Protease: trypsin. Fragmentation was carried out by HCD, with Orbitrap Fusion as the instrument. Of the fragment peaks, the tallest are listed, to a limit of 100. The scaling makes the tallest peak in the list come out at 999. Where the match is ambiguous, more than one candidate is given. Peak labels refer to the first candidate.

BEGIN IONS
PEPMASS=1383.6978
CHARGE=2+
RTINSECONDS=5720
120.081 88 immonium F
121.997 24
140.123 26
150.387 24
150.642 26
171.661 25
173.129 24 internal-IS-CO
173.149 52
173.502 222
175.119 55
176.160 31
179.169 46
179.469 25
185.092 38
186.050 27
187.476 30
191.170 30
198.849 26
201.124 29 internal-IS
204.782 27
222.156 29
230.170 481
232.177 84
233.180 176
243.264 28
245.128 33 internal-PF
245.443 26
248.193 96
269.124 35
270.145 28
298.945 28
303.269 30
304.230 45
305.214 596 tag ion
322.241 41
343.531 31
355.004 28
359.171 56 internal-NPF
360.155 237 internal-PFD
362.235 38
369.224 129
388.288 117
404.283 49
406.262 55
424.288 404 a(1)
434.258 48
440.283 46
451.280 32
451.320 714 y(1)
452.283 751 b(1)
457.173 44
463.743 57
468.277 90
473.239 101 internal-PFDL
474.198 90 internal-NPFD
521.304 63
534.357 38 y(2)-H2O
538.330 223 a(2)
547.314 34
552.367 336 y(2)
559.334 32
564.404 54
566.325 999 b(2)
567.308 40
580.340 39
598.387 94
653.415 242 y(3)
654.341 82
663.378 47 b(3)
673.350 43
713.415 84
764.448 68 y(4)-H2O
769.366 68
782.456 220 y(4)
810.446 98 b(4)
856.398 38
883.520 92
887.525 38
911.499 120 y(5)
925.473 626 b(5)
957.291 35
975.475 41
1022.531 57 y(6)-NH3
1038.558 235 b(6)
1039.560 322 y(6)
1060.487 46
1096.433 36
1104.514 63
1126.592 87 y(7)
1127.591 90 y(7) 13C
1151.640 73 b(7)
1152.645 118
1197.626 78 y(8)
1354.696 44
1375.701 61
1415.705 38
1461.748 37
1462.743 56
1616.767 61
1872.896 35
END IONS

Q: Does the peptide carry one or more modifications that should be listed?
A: Yes. What should be reported: a TMTpro tag on the N-terminus and a TMTpro tag on K19.

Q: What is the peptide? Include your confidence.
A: {"(+304.21)-FNPFDLISDSEASQEETTK(+304.21)": 0.99}